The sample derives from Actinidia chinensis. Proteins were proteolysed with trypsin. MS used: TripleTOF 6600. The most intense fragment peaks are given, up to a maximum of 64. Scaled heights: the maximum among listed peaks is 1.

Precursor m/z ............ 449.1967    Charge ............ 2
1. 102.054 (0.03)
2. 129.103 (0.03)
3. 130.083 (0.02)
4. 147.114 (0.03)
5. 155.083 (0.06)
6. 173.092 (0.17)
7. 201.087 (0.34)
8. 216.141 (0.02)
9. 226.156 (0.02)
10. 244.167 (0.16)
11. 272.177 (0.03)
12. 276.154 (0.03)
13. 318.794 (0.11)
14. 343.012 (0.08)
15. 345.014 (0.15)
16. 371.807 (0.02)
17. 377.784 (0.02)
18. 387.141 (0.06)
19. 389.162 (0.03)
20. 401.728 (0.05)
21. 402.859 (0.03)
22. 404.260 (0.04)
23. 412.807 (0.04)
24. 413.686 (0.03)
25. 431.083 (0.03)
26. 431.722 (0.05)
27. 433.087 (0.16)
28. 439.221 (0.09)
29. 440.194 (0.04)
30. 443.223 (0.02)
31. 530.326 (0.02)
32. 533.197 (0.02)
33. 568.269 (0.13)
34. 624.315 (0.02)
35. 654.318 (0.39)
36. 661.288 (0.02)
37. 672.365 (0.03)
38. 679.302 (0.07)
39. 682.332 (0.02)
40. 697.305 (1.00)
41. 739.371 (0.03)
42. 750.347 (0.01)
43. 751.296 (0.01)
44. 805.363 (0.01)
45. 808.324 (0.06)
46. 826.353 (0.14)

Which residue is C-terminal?
That is lysine (K).

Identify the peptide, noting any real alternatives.
AEEEYEK
Est. probability: 99%

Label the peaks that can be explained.
imm. E	102.054
y1-H2O	129.103
y1	147.114
a2	173.092
b2	201.087
y2	276.154
y3	439.221
prec-H2O²⁺	440.194
y4	568.269
y5-H2O	679.302
y5	697.305
y6-H2O	808.324
y6	826.353